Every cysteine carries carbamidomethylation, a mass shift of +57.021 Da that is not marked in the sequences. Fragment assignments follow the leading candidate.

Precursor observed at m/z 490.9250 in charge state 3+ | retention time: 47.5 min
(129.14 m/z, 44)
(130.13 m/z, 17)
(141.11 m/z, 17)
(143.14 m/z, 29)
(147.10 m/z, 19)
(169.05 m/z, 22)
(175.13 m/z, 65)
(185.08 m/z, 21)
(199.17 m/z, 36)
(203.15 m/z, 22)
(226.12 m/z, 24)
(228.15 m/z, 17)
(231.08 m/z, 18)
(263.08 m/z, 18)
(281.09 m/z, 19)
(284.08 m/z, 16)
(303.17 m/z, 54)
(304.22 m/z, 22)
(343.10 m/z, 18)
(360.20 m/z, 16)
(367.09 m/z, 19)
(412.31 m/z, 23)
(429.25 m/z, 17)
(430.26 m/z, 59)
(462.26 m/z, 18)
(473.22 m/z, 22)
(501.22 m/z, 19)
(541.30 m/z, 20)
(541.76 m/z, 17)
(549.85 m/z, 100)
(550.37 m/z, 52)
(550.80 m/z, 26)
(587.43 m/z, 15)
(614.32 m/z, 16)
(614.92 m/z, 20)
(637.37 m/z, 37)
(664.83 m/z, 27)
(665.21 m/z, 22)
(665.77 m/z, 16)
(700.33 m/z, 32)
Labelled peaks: 175.13 -> y1 | 637.37 -> y5 | 501.22 -> y8(2+) | 549.85 -> y9(2+) | 367.09 -> y9(3+) | 614.32 -> y10(2+) | 664.83 -> y11(2+) | 700.33 -> y12(2+) | 143.14 -> b2 | 541.30 -> b6 | 226.12 -> b3-18
Proposed sequence: AATEPAHRPAFFR (0.99)
Molecular formula: C67H99N21O17; Bonds covered: 8 of 12; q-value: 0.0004; Measured neutral mass: 1469.753 Da; Order not fixed by the main ion series: H7-R8, P9-F12

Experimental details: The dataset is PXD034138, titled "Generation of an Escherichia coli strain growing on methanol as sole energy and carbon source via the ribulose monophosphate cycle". This sample is of Escherichia coli origin. Enzyme: trypsin. The measurements were made on Orbitrap Fusion Lumos. The fragment scans are low resolution (about ±0.5 m/z).